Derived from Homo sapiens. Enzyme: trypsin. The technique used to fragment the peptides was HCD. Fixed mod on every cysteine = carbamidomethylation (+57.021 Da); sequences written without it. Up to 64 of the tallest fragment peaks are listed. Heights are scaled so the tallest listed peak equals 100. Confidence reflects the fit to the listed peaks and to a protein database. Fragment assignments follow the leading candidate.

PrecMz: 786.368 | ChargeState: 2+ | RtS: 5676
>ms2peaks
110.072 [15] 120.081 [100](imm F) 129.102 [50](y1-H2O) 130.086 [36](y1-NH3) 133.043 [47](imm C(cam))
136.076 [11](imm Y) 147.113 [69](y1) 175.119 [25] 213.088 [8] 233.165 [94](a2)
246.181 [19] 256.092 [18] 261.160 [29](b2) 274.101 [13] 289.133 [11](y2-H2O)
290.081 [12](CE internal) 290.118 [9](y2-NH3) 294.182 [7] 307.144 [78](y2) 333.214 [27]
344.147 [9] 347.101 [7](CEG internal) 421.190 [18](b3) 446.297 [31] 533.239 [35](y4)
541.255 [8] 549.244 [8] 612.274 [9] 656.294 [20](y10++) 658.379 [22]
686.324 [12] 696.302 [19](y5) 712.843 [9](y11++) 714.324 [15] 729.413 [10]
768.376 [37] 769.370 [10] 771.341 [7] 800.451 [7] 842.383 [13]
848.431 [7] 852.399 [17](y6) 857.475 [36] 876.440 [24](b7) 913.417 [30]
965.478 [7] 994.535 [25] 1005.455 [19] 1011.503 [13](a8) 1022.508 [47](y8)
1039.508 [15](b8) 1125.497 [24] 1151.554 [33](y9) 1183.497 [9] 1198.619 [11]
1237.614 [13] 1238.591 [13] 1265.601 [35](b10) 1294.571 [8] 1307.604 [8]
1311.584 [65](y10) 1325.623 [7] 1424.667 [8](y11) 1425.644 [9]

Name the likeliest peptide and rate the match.
FLCEGLRYPECK (0.90)